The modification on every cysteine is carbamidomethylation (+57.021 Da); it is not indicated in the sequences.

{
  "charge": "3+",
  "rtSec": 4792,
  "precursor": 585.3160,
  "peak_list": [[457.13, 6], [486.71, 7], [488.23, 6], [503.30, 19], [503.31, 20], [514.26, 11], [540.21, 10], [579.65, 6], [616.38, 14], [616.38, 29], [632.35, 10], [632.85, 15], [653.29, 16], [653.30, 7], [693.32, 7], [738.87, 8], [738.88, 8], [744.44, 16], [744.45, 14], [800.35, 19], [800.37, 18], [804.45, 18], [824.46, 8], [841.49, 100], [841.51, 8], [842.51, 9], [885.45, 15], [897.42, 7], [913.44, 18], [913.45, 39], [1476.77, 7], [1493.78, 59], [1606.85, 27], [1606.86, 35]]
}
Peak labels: y4 503.30, y5 +I 616.38, y6 +Q 744.44, y7 +P 841.49, y11²⁺ 632.35, y13 +TE 1493.78, y14 +L 1606.86, b8 913.44, y7-NH3 824.46, y13-NH3²⁺ 738.88, b13-H2O²⁺ 738.87, a8 885.45, y11²⁺+i 632.85
Peptide matches:
1. FLTEHGDLPQIGWLK 99%
Mods: none
Elemental formula: C83H124N20O22
Cleavages seen: 7 of 14
Order not fixed by the main ion series: T3-E4, H5-L8, G12-K15

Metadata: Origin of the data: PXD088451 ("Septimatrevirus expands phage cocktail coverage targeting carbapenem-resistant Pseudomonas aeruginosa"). Proteins were proteolysed with trypsin. Measurements were performed with timsTOF HT as the instrument.